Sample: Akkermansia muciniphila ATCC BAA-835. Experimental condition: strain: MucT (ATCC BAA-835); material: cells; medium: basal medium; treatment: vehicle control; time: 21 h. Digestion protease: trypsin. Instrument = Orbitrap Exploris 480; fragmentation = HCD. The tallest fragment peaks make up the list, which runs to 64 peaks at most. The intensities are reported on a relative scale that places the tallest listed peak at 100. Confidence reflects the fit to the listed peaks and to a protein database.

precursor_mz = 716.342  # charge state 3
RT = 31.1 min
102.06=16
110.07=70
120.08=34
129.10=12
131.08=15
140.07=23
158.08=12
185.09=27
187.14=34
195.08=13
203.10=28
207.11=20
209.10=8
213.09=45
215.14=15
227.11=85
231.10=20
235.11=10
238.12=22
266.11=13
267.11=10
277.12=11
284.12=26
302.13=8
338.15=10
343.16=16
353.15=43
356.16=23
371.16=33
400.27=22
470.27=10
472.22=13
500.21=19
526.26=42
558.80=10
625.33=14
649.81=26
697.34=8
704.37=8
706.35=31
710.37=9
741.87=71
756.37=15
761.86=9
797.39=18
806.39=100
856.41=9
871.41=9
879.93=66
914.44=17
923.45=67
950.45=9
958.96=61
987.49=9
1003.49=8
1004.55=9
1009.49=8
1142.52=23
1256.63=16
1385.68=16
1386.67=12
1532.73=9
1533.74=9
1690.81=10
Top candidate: ETASFEALRPSSDMVGLEHA
Chance of being right: 0.99
Mods: none
Molecular formula: C91H143N25O33S
Calculated mass: 2146.0001 Da
Bonds covered: 14 of 19
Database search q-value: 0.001
Source protein: 30S ribosomal protein S1 (Amuc_0247, B2UME1)
Protein positions: 526-545
Taxon: Akkermansia muciniphila
Neutral mass: 2146.004 Da
Order not fixed by the main ion series: P10-D13, G16-L17, H19-A20
Peak annotations:
806.39	y15^2
227.11	y2
741.87	y14^2
110.07	H immonium
923.45	y17^2
879.93	y16^2
958.96	y18^2
213.09	b2-H2O
526.26	y5
120.08	F immonium
371.16	b4-H2O
706.35	y13^2
203.10	a2
185.09	int. PS
284.12	b3-H2O
649.81	y12^2
1142.52	y11
356.16	y3
231.10	b2
207.11	int. SF-CO
797.39	y15-H2O^2
914.44	y17-H2O^2
102.06	a1
756.37	y7
625.33	y6
277.12	int. FE
338.15	y3-H2O
267.11	int. EH
235.11	int. SF
470.27	int. EALR
987.49	b9-H2O
950.45	y18-NH3^2
1009.49	y19^2
302.13	b3
209.10	y2-H2O
697.34	y13-H2O^2